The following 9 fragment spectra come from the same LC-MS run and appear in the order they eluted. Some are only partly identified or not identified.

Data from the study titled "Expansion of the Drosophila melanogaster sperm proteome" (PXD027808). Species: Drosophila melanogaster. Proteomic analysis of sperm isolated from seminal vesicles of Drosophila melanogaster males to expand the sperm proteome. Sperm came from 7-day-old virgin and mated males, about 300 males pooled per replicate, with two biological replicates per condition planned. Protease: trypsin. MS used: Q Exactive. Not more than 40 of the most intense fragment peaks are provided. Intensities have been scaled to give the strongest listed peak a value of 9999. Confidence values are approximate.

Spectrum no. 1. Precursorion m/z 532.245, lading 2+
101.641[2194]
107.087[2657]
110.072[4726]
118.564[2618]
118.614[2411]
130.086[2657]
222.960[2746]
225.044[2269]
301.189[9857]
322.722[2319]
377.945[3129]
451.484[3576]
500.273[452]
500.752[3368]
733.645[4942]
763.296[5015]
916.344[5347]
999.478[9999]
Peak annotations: y3+ at 301.19, b7+ at 763.30, y1-NH3+ at 130.09
Candidate sequences:
* ERGM(ox)DGTPGK (0.40)
* none of these (0.60)

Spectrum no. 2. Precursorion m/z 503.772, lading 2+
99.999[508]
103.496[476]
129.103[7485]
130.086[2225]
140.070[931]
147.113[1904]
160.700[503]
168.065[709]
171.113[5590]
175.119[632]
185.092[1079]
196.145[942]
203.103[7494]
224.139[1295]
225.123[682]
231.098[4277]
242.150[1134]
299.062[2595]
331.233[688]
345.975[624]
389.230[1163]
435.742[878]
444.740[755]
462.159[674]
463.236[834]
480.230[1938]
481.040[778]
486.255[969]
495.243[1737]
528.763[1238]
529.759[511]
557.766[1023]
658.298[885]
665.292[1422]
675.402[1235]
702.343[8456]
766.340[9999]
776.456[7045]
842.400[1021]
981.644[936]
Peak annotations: y1+ at 147.11, y3+ at 331.23, y6+ at 675.40, y7+ at 776.46, b2+ at 231.10, y1-H2O+ at 129.10, y1-NH3+ at 130.09, y8-NH3++ at 444.74, b6-H2O+ at 658.30, a2+ at 203.10
Candidate sequences:
* TETTKDLAK (0.70)
* none of these (0.30)

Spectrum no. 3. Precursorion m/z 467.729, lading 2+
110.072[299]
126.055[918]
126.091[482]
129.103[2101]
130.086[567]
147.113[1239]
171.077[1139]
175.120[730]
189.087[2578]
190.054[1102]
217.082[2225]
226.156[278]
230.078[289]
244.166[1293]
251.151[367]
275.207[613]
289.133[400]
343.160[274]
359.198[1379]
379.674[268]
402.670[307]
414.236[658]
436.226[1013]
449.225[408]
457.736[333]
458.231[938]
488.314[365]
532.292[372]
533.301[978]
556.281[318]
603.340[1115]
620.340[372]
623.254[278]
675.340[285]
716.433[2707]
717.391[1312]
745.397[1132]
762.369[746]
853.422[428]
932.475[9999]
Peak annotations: y1+ at 147.11, y2+ at 244.17, y4+ at 532.29, b1+ at 190.05, y1-H2O+ at 129.10, y1-NH3+ at 130.09, y2-H2O+ at 226.16
Candidate sequences:
* (ac)-M(ox)NVC(cam)KPK (0.80)
* none of these (0.20)

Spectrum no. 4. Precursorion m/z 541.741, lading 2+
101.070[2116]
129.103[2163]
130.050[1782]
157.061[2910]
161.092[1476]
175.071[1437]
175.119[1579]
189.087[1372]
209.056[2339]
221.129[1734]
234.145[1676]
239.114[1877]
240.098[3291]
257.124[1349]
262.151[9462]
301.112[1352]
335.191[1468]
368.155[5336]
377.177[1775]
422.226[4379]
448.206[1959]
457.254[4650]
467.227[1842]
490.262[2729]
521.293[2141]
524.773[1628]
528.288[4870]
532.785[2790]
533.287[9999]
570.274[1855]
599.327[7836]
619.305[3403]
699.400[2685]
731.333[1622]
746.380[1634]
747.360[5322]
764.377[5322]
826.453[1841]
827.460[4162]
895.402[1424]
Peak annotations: -
Candidate sequences: unknown

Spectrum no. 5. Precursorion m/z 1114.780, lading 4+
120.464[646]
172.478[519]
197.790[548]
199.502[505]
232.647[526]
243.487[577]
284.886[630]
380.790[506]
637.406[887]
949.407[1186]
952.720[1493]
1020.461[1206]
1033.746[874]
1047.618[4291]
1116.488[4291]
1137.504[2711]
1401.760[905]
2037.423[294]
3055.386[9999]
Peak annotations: -
Candidate sequences: none found

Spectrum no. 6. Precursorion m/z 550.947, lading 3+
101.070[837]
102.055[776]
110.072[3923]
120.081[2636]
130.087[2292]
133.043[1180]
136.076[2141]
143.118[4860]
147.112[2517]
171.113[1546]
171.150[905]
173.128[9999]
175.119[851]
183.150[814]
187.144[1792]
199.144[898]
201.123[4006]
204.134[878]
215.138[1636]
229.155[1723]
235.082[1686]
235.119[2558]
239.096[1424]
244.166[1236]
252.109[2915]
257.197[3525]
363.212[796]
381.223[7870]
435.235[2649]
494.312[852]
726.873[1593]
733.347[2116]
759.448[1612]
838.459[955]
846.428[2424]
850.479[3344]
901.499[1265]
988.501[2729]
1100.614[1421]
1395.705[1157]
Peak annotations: y1+ at 147.11, y3+ at 381.22, y4+ at 494.31, y1-NH3+ at 130.09, y3-H2O+ at 363.21, a2+ at 101.07, immonium E at 102.06, immonium H at 110.07, immonium C(cam) at 133.04
Candidate sequences:
* AGLC(cam)GNELDNLLPHK (0.60)
* none of these (0.40)

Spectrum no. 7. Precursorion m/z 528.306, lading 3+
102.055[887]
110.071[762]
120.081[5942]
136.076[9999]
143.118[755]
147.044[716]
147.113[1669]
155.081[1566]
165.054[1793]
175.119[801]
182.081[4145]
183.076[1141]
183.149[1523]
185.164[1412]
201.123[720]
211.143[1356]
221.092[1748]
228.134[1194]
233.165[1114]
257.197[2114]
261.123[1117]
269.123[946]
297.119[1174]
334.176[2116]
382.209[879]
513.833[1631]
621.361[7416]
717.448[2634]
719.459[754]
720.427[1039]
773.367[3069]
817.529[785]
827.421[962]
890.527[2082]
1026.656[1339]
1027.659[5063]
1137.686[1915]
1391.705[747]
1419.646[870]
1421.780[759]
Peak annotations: y1+ at 147.11, y6+ at 717.45, y9+ at 1026.66, y9++ at 513.83, y10-H2O+ at 1137.69, b2-H2O+ at 183.08, b4-H2O+ at 297.12, a1+ at 102.06
Candidate sequences:
* EAGGLEPLVTIIKDK (0.60)
* none of these (0.40)

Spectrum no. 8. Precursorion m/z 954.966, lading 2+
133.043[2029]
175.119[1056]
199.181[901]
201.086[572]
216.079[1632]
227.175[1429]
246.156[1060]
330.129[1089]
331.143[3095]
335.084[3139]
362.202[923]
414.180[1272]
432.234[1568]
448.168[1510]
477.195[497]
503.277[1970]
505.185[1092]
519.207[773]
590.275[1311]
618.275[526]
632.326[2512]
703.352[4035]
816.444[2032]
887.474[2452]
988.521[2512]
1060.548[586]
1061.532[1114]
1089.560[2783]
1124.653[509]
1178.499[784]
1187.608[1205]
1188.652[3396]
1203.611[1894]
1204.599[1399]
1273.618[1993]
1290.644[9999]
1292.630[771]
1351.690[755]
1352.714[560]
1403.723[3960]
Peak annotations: -
Candidate sequences: unknown

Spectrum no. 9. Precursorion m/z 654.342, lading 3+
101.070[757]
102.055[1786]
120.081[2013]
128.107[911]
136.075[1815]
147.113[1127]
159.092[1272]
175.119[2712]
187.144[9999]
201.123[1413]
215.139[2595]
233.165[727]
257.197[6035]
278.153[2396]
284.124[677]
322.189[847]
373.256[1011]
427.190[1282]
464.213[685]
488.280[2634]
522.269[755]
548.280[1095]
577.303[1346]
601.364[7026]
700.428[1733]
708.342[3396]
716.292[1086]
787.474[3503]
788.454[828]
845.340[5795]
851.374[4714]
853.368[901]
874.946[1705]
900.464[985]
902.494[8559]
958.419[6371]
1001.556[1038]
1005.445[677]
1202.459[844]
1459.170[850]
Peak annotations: y1+ at 147.11, y2+ at 278.15, y4+ at 464.21, y5+ at 577.30, b2+ at 215.14, b8+ at 900.46, y9-H2O++ at 522.27, a2+ at 187.14, immonium E at 102.06
Candidate sequences:
* TLELDKEALEEIIADMK (0.85)
* none of these (0.15)
Calculated monoisotopic mass: 1960.0075 Da
Bond coverage: 6 of 16